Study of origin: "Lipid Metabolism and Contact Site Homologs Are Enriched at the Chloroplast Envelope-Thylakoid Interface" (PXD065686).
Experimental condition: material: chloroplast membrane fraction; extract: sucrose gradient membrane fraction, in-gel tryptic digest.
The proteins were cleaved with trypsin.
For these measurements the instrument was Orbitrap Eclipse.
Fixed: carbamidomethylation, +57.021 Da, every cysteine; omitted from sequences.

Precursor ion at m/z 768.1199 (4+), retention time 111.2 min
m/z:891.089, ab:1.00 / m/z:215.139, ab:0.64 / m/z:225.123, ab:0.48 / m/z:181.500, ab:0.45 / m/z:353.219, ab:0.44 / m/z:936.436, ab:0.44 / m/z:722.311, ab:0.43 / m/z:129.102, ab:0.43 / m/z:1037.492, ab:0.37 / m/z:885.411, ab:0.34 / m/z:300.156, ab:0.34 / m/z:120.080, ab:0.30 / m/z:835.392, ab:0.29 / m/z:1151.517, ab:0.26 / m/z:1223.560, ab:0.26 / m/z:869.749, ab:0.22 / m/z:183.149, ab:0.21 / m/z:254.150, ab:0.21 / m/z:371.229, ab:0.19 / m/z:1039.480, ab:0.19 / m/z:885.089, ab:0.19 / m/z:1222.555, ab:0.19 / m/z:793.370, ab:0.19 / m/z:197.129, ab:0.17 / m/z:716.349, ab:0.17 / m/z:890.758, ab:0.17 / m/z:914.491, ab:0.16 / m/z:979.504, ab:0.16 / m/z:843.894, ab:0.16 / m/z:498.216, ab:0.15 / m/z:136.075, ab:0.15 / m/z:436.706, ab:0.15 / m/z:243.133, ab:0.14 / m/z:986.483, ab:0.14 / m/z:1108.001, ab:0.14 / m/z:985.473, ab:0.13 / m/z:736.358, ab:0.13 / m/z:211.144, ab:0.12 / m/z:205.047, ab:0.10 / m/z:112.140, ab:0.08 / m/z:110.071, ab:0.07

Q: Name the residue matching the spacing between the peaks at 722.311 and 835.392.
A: The interval measures 113.081 and matches leucine or isoleucine (L/I), residue mass 113.084.

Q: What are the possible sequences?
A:
- ELGVPIVM[+15.9949]HDYLTGGFTAN[+0.9840]TTLSHYCR (confidence 85%)

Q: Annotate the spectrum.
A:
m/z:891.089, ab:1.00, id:y23+++ / m/z:215.139, ab:0.64, id:a2 / m/z:225.123, ab:0.48, id:b2-H2O / m/z:181.500, ab:0.45, id:n/a / m/z:353.219, ab:0.44, id:n/a / m/z:936.436, ab:0.44, id:y7 / m/z:722.311, ab:0.43, id:y5 / m/z:129.102, ab:0.43, id:n/a / m/z:1037.492, ab:0.37, id:y8 / m/z:885.411, ab:0.34, id:n/a / m/z:300.156, ab:0.34, id:b3 / m/z:120.080, ab:0.30, id:immonium F / m/z:835.392, ab:0.29, id:y6 / m/z:1151.517, ab:0.26, id:n/a / m/z:1223.560, ab:0.26, id:y10 / m/z:869.749, ab:0.22, id:n/a / m/z:183.149, ab:0.21, id:int. PI-CO / m/z:254.150, ab:0.21, id:int. GVP / m/z:371.229, ab:0.19, id:n/a / m/z:1039.480, ab:0.19, id:y18++ / m/z:885.089, ab:0.19, id:n/a / m/z:1222.555, ab:0.19, id:y21-NH3++ / m/z:793.370, ab:0.19, id:y14++ / m/z:197.129, ab:0.17, id:int. VP / m/z:716.349, ab:0.17, id:n/a / m/z:890.758, ab:0.17, id:n/a / m/z:914.491, ab:0.16, id:n/a / m/z:979.504, ab:0.16, id:n/a / m/z:843.894, ab:0.16, id:y15++ / m/z:498.216, ab:0.15, id:y3 / m/z:136.075, ab:0.15, id:immonium Y / m/z:436.706, ab:0.15, id:n/a / m/z:243.133, ab:0.14, id:b2 / m/z:986.483, ab:0.14, id:n/a / m/z:1108.001, ab:0.14, id:y19++ / m/z:985.473, ab:0.13, id:n/a / m/z:736.358, ab:0.13, id:n/a / m/z:211.144, ab:0.12, id:int. PI / m/z:205.047, ab:0.10, id:n/a / m/z:112.140, ab:0.08, id:n/a / m/z:110.071, ab:0.07, id:immonium H

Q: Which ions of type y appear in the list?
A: y3, y5, y6, y7, y8, y10, y14, y15, y18, y19 and y23.